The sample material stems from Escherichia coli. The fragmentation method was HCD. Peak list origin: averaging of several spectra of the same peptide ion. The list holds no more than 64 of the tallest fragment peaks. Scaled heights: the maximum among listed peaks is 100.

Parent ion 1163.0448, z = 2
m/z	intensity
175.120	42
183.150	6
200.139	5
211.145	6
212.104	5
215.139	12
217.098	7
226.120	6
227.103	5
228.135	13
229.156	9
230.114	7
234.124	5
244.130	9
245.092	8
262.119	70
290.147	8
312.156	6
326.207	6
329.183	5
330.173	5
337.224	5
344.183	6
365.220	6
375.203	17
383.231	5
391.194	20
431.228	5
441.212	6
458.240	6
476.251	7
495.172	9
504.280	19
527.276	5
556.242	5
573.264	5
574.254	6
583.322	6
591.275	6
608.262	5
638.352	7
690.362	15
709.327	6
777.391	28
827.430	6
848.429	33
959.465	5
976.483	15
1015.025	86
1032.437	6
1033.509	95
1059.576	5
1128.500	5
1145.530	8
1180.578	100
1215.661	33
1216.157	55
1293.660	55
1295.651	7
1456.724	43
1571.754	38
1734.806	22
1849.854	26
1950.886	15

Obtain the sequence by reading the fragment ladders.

Charge 2+ and m/z 1163.0448 put the neutral mass of the precursor at 2324.075 Da.

From the C-terminus, the y series, with water plus one proton (19.018) as its origin:
y1 175.120: +156.102 = R
y2 290.147: +115.027 = D
y3 391.194: +101.047 = T
y4 504.280: +113.086 = L/I
y5 690.362: +186.082 = W
y6 777.391: +87.029 = S
y7 848.429: +71.038 = A
y8 976.483: +128.054 = Q
y9 1033.509: +57.026 = G
y10 1180.578: +147.069 = F
y11 1293.660: +113.082 = L/I
y12 1456.724: +163.064 = Y
y13 1571.754: +115.030 = D
y14 1734.806: +163.052 = Y
y16 1950.886: +216.080 = a gap, perhaps C + L/I, or D + T, or E + S
Delta (MH+ - last y): 374.20 = a gap, not read here

b ladder from the N-terminus, baseline proton = 1.007:
b2 262.119: +261.112 = a gap, perhaps F + N
b3 375.203: +113.084 = L/I
b4 476.251: +101.048 = T
b5 591.275: +115.024 = D
b 1032.437: +441.162 = a gap, not read here
b 1145.530: +113.093 = L/I

Combined: <gap 261.112>LTDYDYLFGQASWLTDR. These steps give only the mass of each gap. L is written for L/I.

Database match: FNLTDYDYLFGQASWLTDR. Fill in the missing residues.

The gap of 261.112 is FN, calculated 261.111.
The whole peptide comes to 2324.075 Da, against 2324.075 measured.

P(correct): 0.99
Peak annotations:
y10 1180.578
y9 1033.509
b2 262.119
y11 1293.660
y12 1456.724
y1 175.120
y13 1571.754
y7 848.429
y6 777.391
y15 1849.854
y14 1734.806
y3 391.194
y4 504.280
b3 375.203
y16 1950.886
y8 976.483
y5 690.362
NL internal 228.135
LT internal 215.139
TDYD internal 495.172
b9 1145.530
b2-NH3 245.092
y2 290.147
b4 476.251
b5-NH3 574.254
b4-H2O 458.240
b8 1032.437
b5 591.275
y8-NH3 959.465
NLT internal 329.183
b5-H2O 573.264
b9-NH3 1128.500
NL-CO internal 200.139
a2 234.124